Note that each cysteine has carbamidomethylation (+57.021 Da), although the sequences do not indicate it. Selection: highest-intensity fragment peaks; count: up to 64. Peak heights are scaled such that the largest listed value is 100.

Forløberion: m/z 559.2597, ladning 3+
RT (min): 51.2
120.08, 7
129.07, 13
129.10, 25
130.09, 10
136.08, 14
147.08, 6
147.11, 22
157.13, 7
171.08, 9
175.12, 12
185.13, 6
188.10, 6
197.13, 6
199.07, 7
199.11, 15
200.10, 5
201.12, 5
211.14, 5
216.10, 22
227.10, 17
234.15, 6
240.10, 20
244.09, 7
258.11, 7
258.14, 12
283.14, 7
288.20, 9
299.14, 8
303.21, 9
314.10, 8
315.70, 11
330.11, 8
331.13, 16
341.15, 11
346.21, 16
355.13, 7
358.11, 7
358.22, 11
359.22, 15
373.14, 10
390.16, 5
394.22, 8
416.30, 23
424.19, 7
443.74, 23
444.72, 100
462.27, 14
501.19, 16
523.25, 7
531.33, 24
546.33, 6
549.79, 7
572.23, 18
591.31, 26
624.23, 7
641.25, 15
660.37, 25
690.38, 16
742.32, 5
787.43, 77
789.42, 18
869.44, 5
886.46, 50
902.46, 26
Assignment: (ac)-NTDQASMPENTVAQK (confidence 85%) or something unlisted (confidence 15%)
Mods: acetylation on the N-terminus
Theoretical neutral mass: 1674.7519 Da
Matched intensity: 35%
Bonds covered: 10 of 14
Protein: Myosin-10 (Myh10, Q61879)
Measured neutral mass: 1674.757 Da
Assignments:
129.07 a1
129.10 y1-H2O
130.09 y1-NH3
147.11 y1
240.10 b2-H2O
258.11 b2
258.14 y2-NH3
341.15 internal-PEN
346.21 y3
355.13 b3-H2O
373.14 b3
443.74 y8^2
501.19 b4
546.33 y5
572.23 b5
641.25 b6-H2O
660.37 y6
789.42 y7
869.44 y8-NH3
886.46 y8

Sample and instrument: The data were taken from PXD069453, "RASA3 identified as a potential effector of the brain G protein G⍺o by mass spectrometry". The material is from Mus musculus. Experimental condition: material: whole brain lysate immunoprecipitate; treatment: anti-Gαo IP, GTPγS; dose: 100 µM nucleotide; extract: gel plug in-gel tryptic digest. Protease: trypsin. Instrument for these spectra: Q Exactive Plus.